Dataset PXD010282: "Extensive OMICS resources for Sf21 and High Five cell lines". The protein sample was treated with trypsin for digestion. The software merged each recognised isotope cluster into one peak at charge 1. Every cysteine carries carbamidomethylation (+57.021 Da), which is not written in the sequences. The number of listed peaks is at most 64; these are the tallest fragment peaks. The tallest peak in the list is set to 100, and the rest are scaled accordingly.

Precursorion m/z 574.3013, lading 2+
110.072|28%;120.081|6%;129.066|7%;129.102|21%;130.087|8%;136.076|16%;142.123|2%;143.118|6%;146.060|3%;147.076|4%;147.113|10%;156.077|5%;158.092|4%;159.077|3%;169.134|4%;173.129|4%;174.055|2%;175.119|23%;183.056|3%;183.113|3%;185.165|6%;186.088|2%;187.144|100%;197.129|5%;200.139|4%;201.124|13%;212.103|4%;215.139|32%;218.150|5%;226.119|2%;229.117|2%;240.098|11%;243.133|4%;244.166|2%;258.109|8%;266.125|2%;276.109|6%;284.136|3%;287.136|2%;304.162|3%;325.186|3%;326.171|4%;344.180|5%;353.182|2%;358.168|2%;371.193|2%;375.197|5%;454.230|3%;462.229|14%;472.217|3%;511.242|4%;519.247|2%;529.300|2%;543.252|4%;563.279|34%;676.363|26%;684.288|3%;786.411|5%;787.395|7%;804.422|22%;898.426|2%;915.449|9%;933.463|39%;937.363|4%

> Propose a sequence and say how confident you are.
- TLEQLTSAER [high]

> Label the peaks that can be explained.
y1-NH3 at 158.092 | internal-SA at 159.077 | y1 at 175.119 | a2 at 187.144 | b2-H2O at 197.129 | b2 at 215.139 | internal-EQ-H2O at 240.098 | internal-LE at 243.133 | internal-EQ at 258.109 | y2-NH3 at 287.136 | y2 at 304.162 | b3-H2O at 326.171 | b3 at 344.180 | internal-LEQ-H2O at 353.182 | y3-NH3 at 358.168 | internal-LEQ at 371.193 | y3 at 375.197 | b4-H2O at 454.230 | y4 at 462.229 | y5 at 563.279 | y6 at 676.363 | y7-H2O at 786.411 | y7-NH3 at 787.395 | y7 at 804.422 | y8-H2O at 915.449 | y8 at 933.463

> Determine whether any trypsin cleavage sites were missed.
No, none.

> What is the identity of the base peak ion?
The peak at m/z 187.144 is the ion a2, which here means the first 2 residues (TL), charge 1+, minus CO.

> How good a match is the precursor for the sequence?
Using the theoretical m/z of 574.3013, one obtains an error of 0.0 ppm.

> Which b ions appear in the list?
b2 and b3.